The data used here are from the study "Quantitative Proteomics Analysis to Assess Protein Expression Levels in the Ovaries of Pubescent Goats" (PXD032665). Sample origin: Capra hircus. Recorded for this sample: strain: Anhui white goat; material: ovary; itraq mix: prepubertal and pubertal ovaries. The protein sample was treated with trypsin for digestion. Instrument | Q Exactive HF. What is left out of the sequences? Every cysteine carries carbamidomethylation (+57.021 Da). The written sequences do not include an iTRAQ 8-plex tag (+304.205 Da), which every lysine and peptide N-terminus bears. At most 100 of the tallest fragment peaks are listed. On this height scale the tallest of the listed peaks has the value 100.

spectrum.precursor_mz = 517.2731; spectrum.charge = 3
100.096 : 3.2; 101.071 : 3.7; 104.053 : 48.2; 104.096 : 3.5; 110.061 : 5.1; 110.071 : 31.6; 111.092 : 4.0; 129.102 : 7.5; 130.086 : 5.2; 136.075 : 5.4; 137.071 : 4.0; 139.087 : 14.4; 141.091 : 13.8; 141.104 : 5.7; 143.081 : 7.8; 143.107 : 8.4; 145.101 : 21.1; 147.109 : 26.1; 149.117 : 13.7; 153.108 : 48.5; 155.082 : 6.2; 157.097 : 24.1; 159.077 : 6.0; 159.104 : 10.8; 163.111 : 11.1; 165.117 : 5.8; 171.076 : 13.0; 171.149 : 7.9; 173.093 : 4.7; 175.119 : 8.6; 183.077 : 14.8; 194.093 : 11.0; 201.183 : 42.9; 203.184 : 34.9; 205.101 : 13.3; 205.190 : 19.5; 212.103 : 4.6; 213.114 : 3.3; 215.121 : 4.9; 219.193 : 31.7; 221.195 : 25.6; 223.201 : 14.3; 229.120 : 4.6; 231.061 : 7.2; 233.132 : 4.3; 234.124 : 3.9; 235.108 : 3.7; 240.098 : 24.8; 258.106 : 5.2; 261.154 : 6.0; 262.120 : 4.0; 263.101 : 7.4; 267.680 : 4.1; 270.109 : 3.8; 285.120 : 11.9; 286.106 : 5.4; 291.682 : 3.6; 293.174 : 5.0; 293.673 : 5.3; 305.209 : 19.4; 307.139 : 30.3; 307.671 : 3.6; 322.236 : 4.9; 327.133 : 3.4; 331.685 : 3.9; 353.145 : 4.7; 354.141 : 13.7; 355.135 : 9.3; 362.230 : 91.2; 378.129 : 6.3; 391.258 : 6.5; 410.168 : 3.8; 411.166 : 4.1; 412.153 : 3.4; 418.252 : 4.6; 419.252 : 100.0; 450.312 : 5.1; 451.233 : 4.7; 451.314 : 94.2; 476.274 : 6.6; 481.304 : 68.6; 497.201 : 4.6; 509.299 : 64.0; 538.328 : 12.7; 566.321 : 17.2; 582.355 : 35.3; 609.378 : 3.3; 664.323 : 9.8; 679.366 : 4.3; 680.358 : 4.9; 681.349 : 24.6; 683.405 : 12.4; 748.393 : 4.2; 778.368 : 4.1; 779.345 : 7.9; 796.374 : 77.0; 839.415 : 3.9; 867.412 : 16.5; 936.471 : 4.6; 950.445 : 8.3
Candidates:
  NFDDATMK (prob. 99%)
Monoisotopic mass: 1548.8068 Da
Bonds covered: 7 of 7
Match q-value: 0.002
Neutral mass: 1548.797 Da
Annotated peaks:
| m/z | ion |
|---|---|
| 104.053 | imm(M) |
| 291.682 | y2++ |
| 305.209 | intact tag |
| 378.129 | int(FDD) |
| 391.258 | a1 |
| 419.252 | b1 |
| 451.314 | y1 |
| 538.328 | a2 |
| 566.321 | b2 |
| 582.355 | y2 |
| 664.323 | b3-NH3 |
| 681.349 | b3 |
| 683.405 | y3 |
| 778.368 | b4-H2O |
| 779.345 | b4-NH3 |
| 796.374 | b4 |
| 839.415 | a5 |
| 867.412 | b5 |
| 950.445 | b6-H2O |